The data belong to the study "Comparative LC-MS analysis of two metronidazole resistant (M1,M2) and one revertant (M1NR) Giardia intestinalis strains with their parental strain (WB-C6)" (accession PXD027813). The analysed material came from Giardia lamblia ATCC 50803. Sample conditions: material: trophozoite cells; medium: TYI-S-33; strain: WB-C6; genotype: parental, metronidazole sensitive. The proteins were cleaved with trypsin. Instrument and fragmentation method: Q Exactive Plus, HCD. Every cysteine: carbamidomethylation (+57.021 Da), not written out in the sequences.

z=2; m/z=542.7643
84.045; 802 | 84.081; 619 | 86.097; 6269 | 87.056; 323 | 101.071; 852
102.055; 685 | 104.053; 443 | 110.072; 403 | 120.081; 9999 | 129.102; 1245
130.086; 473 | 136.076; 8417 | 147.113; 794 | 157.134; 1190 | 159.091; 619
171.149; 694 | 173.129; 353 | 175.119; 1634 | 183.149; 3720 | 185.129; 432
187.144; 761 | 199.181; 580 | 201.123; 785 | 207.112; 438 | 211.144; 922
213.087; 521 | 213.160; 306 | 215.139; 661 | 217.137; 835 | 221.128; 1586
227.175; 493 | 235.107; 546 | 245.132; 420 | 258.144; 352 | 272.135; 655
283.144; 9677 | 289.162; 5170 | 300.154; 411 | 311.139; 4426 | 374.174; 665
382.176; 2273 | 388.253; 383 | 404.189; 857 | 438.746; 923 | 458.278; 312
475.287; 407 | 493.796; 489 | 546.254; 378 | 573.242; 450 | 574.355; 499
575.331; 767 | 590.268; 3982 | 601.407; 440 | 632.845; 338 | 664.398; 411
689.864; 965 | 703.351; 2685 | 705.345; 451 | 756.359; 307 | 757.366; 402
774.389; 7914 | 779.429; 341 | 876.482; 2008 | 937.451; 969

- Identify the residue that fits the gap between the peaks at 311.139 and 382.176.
  Difference 71.037, in line with alanine (A) (residue mass 71.037).

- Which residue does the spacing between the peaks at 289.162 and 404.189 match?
  The gap amounts to 115.027; the matching residue is aspartate (D) at residue mass 115.027.

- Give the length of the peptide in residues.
  8 residues.

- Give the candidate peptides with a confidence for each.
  {"FYAIWDNR": "confident"}

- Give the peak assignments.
  120.081: immonium F
283.144: a2
136.076: immonium Y
774.389: y6
86.097: immonium L/I
289.162: y2
311.139: b2
590.268: y4
703.351: y5
382.176: b3
175.119: y1
157.134: internal AI-CO
937.451: y7
404.189: y3
272.135: y2-NH3
159.091: immonium W
235.107: internal YA
573.242: y4-NH3
207.112: internal YA-CO
185.129: internal AI
757.366: y6-NH3
87.056: immonium N

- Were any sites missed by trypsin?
  Missed sites: 0.

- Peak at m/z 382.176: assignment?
  The ion observed at m/z 382.176 is b3. It represents the first 3 residues (FYA), charge 1+.